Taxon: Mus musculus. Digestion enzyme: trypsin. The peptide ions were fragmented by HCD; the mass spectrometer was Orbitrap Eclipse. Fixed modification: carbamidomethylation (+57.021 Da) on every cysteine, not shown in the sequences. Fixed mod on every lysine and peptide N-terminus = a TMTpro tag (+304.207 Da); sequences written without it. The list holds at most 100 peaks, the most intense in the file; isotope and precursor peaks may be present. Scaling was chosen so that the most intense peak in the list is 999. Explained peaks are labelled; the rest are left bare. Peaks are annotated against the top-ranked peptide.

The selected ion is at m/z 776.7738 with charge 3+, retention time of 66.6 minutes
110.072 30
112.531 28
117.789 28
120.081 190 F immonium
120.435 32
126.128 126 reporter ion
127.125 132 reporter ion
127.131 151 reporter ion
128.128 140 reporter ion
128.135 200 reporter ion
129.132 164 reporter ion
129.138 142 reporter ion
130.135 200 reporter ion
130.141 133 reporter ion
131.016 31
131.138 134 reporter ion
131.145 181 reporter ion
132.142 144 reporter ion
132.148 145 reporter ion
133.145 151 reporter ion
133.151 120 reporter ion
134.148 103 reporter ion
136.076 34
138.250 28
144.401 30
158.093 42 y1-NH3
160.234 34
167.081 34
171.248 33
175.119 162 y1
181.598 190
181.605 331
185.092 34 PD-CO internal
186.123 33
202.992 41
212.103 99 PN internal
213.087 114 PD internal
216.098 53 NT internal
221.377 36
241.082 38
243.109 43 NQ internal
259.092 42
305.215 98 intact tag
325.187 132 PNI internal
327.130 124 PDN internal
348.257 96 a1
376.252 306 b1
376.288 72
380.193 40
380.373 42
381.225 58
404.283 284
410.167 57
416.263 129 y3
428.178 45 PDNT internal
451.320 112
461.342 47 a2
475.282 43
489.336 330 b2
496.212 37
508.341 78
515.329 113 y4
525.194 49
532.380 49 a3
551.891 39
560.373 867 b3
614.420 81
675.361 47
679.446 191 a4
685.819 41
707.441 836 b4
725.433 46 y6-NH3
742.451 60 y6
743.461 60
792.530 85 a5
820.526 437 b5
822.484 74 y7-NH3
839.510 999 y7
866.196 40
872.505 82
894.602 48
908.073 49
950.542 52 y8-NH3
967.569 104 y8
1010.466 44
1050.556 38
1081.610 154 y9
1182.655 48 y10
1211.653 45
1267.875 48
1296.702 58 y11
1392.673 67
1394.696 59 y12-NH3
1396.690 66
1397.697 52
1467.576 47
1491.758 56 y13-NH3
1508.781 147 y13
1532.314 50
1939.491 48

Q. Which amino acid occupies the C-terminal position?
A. Arginine, i.e. R.

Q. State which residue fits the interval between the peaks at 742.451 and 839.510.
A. Taking the difference yields 97.059, in agreement with proline (P), residue mass 97.053.

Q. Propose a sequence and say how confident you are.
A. ALAFLPDNTNQPNIVQLR (prob. 99%)

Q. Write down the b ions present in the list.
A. b1, b2, b3, b4 and b5.

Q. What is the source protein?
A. Protein transport protein Sec31A (Sec31a, Q3UPL0), residues 765 to 782.

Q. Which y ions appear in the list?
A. y1, y3, y4, y6, y7, y8, y9, y10, y11 and y13.

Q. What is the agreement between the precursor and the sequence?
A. The error is +3.2 ppm, given a calculated m/z of 776.7713.